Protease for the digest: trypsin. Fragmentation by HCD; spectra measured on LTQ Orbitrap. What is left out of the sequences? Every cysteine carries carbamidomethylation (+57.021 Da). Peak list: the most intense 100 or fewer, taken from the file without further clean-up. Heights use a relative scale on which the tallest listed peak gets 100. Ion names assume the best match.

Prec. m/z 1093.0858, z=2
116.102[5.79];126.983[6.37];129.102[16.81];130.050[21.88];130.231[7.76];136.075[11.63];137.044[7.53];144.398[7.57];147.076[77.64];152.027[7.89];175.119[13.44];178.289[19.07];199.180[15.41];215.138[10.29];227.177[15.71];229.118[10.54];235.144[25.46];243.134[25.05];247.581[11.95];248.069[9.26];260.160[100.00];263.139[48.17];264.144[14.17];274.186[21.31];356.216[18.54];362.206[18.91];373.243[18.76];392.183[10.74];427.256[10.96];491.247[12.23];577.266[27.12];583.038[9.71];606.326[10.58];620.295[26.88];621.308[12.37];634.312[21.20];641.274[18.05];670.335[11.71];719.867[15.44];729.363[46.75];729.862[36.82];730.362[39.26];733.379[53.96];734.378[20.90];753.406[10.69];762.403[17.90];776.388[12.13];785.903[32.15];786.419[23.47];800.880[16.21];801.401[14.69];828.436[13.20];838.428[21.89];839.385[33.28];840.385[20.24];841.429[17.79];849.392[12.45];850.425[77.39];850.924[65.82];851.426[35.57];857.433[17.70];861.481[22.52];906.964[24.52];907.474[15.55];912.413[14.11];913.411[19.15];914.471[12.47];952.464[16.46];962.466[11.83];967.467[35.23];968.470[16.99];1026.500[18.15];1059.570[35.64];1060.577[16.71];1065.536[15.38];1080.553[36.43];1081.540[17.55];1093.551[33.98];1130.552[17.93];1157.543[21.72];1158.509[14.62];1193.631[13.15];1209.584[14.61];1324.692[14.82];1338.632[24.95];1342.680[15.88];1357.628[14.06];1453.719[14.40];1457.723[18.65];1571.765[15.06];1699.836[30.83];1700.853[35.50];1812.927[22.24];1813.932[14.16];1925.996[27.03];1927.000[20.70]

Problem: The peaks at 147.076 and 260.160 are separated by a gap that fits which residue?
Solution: Gap: 113.084 | Match: leucine or isoleucine (L/I) | Residue mass: 113.084

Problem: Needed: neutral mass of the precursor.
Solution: 2184.157 Da, which is the difference m/z − 1.00728 multiplied by 2.

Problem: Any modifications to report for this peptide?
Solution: Modifications to report: none.

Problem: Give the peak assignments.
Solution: y1-NH3 130.050 | imm. Y 136.075 | y1 147.076 | internal-IL-CO 199.180 | internal-IL 227.177 | internal-VE 229.118 | a2 235.144 | y2-NH3 243.134 | y2 260.160 | b2 263.139 | b2 isotope 264.144 | y3-NH3 356.216 | b3 362.206 | y3 373.243 | internal-YVE 392.183 | b4 491.247 | b5 620.295 | internal-PEGDLE 641.274 | b13^2+ 729.363 | b13^2+ isotope 729.862 | b13^2+ 2nd isotope 730.362 | b6 733.379 | b6 isotope 734.378 | b14^2+ 785.903 | b15-H2O^2+ 841.429 | b15^2+ 850.425 | b15^2+ isotope 850.924 | b15^2+ 2nd isotope 851.426 | b7 861.481 | b16^2+ 906.964 | b16^2+ isotope 907.474 | b9 1059.570 | b9 isotope 1060.577 | y12 1324.692 | b12 1342.680 | b13 1457.723 | b15 1699.836 | b15 isotope 1700.853 | b16 1812.927 | b16 isotope 1813.932 | b17 1925.996 | b17 isotope 1927.000

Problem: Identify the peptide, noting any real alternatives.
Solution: VYVEELKPTPEGDLEILLQ
ID confidence: 0.99

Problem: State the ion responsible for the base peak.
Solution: m/z 260.160 corresponds to y2, i.e. the last 2 residues (LQ), charge 1+.

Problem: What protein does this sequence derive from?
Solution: Beta-lactoglobulin (LGB, P02754, Bos taurus), residues 57 to 75.